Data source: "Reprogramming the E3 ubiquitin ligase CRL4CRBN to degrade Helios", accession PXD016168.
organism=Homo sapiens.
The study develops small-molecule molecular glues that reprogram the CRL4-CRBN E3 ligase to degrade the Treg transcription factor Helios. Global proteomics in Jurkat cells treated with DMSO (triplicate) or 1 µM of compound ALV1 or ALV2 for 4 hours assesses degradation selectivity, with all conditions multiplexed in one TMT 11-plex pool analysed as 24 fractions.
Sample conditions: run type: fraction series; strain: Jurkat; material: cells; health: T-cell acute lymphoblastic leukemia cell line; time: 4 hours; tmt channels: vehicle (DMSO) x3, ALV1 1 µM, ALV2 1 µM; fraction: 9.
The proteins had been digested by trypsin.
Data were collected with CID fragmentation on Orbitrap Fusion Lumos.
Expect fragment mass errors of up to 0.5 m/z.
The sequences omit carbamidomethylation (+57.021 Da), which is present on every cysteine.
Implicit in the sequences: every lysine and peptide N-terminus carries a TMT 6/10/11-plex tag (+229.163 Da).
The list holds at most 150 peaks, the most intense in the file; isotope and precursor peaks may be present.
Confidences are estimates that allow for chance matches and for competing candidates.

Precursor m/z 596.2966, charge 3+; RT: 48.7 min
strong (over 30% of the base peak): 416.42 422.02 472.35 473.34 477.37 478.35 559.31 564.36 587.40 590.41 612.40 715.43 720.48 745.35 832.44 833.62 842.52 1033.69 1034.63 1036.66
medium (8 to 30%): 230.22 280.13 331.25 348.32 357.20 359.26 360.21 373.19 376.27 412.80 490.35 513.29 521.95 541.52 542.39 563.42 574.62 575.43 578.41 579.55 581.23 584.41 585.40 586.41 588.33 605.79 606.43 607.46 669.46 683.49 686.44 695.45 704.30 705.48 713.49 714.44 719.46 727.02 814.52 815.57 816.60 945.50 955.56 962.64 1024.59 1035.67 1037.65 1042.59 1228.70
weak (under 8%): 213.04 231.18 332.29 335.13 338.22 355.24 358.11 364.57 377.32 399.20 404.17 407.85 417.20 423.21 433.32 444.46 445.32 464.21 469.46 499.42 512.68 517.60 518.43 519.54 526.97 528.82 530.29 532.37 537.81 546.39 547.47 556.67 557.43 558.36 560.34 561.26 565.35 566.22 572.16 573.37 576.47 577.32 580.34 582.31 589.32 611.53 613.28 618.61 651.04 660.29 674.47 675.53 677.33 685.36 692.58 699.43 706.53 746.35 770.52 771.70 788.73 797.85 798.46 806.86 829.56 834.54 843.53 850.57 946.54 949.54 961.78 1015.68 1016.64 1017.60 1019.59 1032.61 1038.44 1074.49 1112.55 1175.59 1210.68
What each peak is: [(335.13, "y2"), (373.19, "y5²⁺"), (412.80, "b6-H2O²⁺"), (416.42, "b2 or y6²⁺"), (422.02, "b6²⁺"), (473.34, "y7²⁺"), (478.35, "b7²⁺"), (521.95, "b8²⁺"), (537.81, "y8²⁺"), (559.31, "y4"), (560.34, "y4 13C"), (584.41, "a4"), (590.41, "parent-H2O³⁺"), (612.40, "b4"), (613.28, "b4 13C"), (683.49, "b10²⁺"), (686.44, "y11²⁺"), (695.45, "b5-H2O"), (713.49, "b5"), (727.02, "b11²⁺"), (745.35, "y5"), (746.35, "y5 13C"), (832.44, "y6"), (833.62, "y6 13C"), (842.52, "b6"), (843.53, "b6 13C"), (945.50, "y7"), (946.54, "y7 13C"), (955.56, "b7"), (1024.59, "b8-H2O"), (1042.59, "b8"), (1074.49, "y8"), (1175.59, "y9"), (1228.70, "b9")]
Candidate sequences:
- GEPVTELSWHSCR | very strong
Modifications: only the fixed ones; Molecular formula: C74[13C]4H120N21[15N]O24S; Explained intensity: 42%; Taxon: Homo sapiens; Order not shown by the fragments: G1-E2, P3-V4, C12-R13